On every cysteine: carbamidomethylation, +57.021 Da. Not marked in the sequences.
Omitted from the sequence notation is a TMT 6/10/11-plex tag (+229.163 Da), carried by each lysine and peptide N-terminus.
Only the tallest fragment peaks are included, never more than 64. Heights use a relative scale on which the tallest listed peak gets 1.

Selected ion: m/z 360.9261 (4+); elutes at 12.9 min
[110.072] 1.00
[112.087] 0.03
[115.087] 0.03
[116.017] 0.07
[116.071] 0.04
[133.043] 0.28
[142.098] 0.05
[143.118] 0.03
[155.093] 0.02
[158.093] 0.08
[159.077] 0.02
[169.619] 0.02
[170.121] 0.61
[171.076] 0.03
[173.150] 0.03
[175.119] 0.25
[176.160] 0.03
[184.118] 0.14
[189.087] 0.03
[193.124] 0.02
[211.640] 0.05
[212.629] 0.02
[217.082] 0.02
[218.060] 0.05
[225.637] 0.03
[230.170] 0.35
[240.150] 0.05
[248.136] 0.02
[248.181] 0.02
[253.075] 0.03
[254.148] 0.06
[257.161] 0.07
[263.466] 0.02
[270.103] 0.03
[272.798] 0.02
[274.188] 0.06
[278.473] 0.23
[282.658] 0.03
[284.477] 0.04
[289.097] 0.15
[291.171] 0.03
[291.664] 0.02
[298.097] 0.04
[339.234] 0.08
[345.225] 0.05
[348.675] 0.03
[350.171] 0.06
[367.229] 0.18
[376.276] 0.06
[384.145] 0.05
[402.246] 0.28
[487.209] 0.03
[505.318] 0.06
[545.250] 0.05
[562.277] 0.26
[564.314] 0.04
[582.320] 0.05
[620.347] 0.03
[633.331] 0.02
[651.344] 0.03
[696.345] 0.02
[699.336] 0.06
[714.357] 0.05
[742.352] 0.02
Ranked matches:
1. HTGGCHCGAVR 99%
PTMs: only the fixed ones; Molecular formula: C54[13C]4H94N21[15N]O17S2; Backbone bonds with an ion: 9 of 10; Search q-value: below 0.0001; Protein match: Centromere protein V (Cenpv, Q9CXS4); Residues: 125-135; Protein's organism: Mus musculus; Precursor neutral mass: 1439.675 Da; Order taken from the database: none
Assigned peaks: 110.072 [H immonium] | 112.087 [R-NH3 immonium] | 133.043 [C(cam) immonium] | 158.093 [y1-NH3] | 159.077 [internal-TG] | 175.119 [y1] | 184.118 [b1++] | 218.060 [internal-GC] | 225.637 [b2-H2O++] | 230.170 [whole tag] | 254.148 [b3-H2O++] | 257.161 [y2-NH3] | 270.103 [internal-CH-CO] | 274.188 [y2] | 282.658 [b4-H2O++] | 289.097 [internal-CGA] | 291.664 [b4++] | 298.097 [internal-CH] | 339.234 [a1] | 345.225 [y3] | 350.171 [y6++] | 367.229 [b1] | 402.246 [y4] | 487.209 [y9++] | 545.250 [y5-NH3] | 562.277 [y5] | 564.314 [b4-H2O] | 582.320 [b4] | 699.336 [y6] | 714.357 [a5] | 742.352 [b5]

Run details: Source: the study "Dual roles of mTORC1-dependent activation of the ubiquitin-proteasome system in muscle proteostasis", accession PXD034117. The sample was sourced from Mus musculus. Recorded for this sample: material: skeletal muscle. Enzyme: trypsin. MS/MS acquired on Q Exactive HF.